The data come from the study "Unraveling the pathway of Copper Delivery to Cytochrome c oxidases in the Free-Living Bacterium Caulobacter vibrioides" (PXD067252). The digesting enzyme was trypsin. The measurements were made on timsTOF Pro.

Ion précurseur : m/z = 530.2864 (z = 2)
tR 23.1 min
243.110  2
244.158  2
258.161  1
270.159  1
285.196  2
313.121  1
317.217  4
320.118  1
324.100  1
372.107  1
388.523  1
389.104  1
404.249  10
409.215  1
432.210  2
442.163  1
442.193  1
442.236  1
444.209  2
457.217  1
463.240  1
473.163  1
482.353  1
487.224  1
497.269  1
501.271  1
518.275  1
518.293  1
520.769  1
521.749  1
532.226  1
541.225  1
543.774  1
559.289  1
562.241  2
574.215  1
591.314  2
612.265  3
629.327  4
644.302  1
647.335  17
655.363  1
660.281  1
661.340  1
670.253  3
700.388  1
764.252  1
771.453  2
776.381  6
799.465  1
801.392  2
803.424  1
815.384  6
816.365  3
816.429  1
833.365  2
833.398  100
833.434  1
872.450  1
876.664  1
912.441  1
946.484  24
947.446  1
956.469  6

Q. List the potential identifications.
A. LIGEENSGLK
Chance of being right: 0.99

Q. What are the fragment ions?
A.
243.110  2 n/a
244.158  2 n/a
258.161  1 n/a
270.159  1 n/a
285.196  2 n/a
313.121  1 n/a
317.217  4 y3
320.118  1 n/a
324.100  1 n/a
372.107  1 n/a
388.523  1 n/a
389.104  1 n/a
404.249  10 y4
409.215  1 n/a
432.210  2 n/a
442.163  1 n/a
442.193  1 n/a
442.236  1 n/a
444.209  2 n/a
457.217  1 n/a
463.240  1 n/a
473.163  1 n/a
482.353  1 n/a
487.224  1 n/a
497.269  1 n/a
501.271  1 y5-17
518.275  1 n/a
518.293  1 y5
520.769  1 n/a
521.749  1 n/a
532.226  1 n/a
541.225  1 n/a
543.774  1 n/a
559.289  1 n/a
562.241  2 n/a
574.215  1 n/a
591.314  2 n/a
612.265  3 n/a
629.327  4 y6-18
644.302  1 n/a
647.335  17 y6
655.363  1 n/a
660.281  1 n/a
661.340  1 n/a
670.253  3 n/a
700.388  1 n/a
764.252  1 n/a
771.453  2 n/a
776.381  6 y7
799.465  1 n/a
801.392  2 n/a
803.424  1 n/a
815.384  6 y8-18
816.365  3 y8-17
816.429  1 n/a
833.365  2 n/a
833.398  100 y8
833.434  1 n/a
872.450  1 n/a
876.664  1 n/a
912.441  1 n/a
946.484  24 y9
947.446  1 n/a
956.469  6 n/a